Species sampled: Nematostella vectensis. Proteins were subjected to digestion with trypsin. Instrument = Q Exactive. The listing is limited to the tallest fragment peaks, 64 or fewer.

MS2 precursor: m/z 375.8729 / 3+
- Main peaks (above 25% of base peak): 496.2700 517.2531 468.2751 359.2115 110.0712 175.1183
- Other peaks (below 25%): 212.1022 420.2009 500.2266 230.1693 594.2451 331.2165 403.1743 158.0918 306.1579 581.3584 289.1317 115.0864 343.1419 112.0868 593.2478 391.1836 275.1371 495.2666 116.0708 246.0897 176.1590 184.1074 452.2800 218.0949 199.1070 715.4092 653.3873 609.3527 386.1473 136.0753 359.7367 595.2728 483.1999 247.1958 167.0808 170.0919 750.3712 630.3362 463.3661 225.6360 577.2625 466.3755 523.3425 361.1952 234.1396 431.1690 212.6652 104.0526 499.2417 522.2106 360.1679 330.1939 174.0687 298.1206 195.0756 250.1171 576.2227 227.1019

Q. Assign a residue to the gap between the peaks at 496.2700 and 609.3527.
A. Measured gap 113.0827 versus residue mass 113.0841: a match to leucine or isoleucine (L/I).

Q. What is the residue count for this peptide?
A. The peptide has 7 residues.

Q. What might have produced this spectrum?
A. {"[TMT6plex]-EHIPNMR": "99%"}

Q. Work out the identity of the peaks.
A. Imm-M at 104.0526, Imm-H at 110.0712, Imm-R-NH3 at 112.0868, y1-NH3 at 158.0918, y1 at 175.1183, internal-PN-CO at 184.1074, internal-PN at 212.1022, internal-NM-CO at 218.0949, intact tag at 230.1693, internal-NM at 246.0897, y2-NH3 at 289.1317, y2 at 306.1579, a1 at 331.2165, internal-PNM at 343.1419, b1 at 359.2115, y3-NH3 at 403.1743, y3 at 420.2009, a2 at 468.2751, b2 at 496.2700, y4-H2O at 499.2417, y4-NH3 at 500.2266, y4 at 517.2531, a3 at 581.3584, b3 at 609.3527, y5 at 630.3362, y6-NH3 at 750.3712

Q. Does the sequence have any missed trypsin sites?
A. No, none.

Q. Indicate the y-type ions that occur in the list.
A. y1, y2, y3, y4 and y5.

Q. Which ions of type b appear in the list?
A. b1, b2 and b3.

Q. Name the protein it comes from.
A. Protein HID1 (NEMVEDRAFT_v1g198576, A7RKV1), residues 541 to 547.